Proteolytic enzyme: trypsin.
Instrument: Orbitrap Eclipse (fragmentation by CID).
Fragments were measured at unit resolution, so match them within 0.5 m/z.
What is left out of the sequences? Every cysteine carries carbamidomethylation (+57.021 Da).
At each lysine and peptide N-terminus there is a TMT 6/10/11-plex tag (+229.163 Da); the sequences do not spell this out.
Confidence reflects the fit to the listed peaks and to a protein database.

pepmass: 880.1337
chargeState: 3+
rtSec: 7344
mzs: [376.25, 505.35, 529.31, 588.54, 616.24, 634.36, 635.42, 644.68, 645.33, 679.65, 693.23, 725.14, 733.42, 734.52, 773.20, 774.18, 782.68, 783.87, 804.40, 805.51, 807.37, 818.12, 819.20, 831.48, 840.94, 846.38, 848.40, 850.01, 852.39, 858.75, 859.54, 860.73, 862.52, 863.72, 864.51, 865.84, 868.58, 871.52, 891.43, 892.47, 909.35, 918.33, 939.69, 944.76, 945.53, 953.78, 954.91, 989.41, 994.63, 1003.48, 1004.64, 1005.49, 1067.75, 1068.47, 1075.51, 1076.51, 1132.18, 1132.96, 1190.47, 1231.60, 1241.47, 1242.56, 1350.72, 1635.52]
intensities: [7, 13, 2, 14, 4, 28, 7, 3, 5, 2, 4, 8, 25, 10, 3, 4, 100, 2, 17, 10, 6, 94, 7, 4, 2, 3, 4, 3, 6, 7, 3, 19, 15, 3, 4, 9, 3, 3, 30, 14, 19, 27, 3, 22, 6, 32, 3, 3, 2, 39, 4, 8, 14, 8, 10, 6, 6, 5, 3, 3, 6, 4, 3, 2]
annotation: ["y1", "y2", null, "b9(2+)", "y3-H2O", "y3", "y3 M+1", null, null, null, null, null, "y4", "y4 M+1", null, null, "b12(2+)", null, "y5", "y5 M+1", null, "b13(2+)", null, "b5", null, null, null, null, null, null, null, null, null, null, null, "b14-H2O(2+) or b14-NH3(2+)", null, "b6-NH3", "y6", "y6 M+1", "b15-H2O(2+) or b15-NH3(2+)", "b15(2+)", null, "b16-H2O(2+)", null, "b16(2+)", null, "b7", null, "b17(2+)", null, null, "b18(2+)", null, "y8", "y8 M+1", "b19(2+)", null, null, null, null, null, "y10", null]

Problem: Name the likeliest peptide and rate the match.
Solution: RAVQFGTGELCDAISAVEEK (almost certain, 99%)

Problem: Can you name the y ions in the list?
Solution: y1, y2, y3, y4, y5, y6, y8 and y10.

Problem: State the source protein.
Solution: KIF-binding protein (Kifbp, Q6ZPU9), residues 357 to 376.

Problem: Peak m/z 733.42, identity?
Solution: The peak at m/z 733.42 is the ion y4, which here means the last 4 residues (VEEK), charge 1+.